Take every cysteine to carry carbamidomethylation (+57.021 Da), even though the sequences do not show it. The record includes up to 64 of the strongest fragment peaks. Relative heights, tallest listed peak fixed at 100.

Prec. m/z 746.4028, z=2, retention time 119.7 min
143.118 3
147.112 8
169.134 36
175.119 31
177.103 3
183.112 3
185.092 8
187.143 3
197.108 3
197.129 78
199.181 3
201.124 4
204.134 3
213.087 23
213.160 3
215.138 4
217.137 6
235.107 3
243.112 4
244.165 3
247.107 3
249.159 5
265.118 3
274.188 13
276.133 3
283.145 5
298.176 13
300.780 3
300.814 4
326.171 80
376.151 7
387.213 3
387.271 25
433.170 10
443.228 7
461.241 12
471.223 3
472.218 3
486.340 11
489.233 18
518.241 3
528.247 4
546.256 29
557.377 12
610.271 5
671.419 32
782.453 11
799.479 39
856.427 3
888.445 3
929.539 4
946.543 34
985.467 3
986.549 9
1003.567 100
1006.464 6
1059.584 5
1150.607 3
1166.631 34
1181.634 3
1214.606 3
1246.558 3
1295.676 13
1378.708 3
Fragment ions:
- y1, 175.119
- y2, 274.188
- y3, 387.271
- y4, 486.340
- y5, 557.377
- y6, 671.419
- y7, 799.479
- y8, 946.543
- y9, 1003.567
- y10, 1166.631
- y11, 1295.676
- b2, 197.129
- b3, 326.171
- b4, 489.233
- b5, 546.256
- b9, 1006.464
- y7-17, 782.453
- y9-17, 986.549
- b4-18, 471.223
- b5-18, 528.247
- a2, 169.134
- a3, 298.176
- a4, 461.241
- int VL, 213.160
- int FQ, 276.133
First choice: [Delta:H(2)C(2)]-LGEYGFQNAVLVR
How sure: favoured
Precursor neutral mass: 1490.791 Da

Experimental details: Organism: Rattus norvegicus. Conditions of this sample: strain: Sprague-Dawley; material: liver; treatment: disulfiram; dose: 100 mg/kg body weight; medium: standard diet; time: 12 weeks. Digested with trypsin. Mass spectrometer: Q Exactive. Fragmentation method: HCD.